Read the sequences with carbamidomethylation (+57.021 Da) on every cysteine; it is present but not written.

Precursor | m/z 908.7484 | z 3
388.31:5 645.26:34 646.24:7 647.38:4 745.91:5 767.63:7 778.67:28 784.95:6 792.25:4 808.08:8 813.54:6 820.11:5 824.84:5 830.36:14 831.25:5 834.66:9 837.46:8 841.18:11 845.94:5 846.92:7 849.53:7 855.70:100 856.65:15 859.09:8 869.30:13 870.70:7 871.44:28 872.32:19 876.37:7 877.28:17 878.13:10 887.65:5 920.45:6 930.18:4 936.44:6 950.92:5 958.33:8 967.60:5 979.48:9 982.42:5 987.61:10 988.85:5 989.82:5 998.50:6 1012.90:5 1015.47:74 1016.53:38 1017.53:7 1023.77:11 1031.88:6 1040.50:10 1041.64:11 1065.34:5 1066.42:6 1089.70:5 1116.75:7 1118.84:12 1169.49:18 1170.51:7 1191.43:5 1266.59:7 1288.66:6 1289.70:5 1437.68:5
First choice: GNDGARGSDGQPGPP(+15.99)GPP(+15.99)GTAGFP(+15.99)GSP(+15.99)GAK [35%]
Fragment ions: 388.31 y4, 645.26 y7, 646.24 y7 M+1, 767.63 b17++, 778.67 y17++, 792.25 y8, 830.36 b9, 831.25 b9 M+1, 849.53 y9, 855.70 y19++, 869.30 b10-H2O, 920.45 y10, 998.50 b11-NH3, 1015.47 b11, 1016.53 b11 M+1, 1169.49 b13, 1170.51 b13 M+1, 1266.59 b14, 1288.66 y14

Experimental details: The sample is from Mus musculus. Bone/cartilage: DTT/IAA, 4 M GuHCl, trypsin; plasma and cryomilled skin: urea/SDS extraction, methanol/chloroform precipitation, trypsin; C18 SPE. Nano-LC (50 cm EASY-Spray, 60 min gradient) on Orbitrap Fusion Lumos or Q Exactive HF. Recorded for this sample: treatment: pulsed SILAC heavy lysine diet. The protease used was trypsin. Spectra were acquired by CID fragmentation. Fragment tolerance: 0.5 m/z.